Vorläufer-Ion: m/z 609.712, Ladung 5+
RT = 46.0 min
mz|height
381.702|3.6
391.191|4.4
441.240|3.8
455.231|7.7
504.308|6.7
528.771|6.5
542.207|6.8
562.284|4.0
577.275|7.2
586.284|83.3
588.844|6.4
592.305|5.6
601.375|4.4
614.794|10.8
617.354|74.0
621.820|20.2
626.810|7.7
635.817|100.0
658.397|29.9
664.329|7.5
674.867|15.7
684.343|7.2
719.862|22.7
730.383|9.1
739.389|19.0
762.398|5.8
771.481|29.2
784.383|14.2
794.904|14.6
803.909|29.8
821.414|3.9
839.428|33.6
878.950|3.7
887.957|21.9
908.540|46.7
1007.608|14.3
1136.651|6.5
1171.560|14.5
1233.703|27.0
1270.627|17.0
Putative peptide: RKPQDHFFDVPAEEDPEVHLGQLK(cam)R, 70%
Annotated peaks: 601.375: y4; 658.397: y5; 771.481: y6; 908.540: y7; 1007.608: y8; 504.308: y8++; 1136.651: y9; 1233.703: y10; 617.354: y10++; 674.867: y11++; 739.389: y12++; 803.909: y13++; 839.428: y14++; 887.957: y15++; 592.305: y15+++; 762.398: b6; 381.702: b6++; 528.771: b8++; 1171.560: b9; 586.284: b9++; 391.191: b9+++; 1270.627: b10; 635.817: b10++; 684.343: b11++; 719.862: b12++; 784.383: b13++; 730.383: y12-H2O++; 794.904: y13-H2O++; 878.950: y15-H2O++; 577.275: b9-H2O++; 626.810: b10-H2O++; 542.207: internal-PAEED

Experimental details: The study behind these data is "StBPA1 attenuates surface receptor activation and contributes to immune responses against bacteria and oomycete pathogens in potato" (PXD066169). Species of origin: Solanum tuberosum. The sample: material: recombinant protein (GST-StBPA) in vitro kinase reaction; treatment: MBP-StBAK1 kinase domain. The proteins had been digested by trypsin. MS instrument: Q Exactive.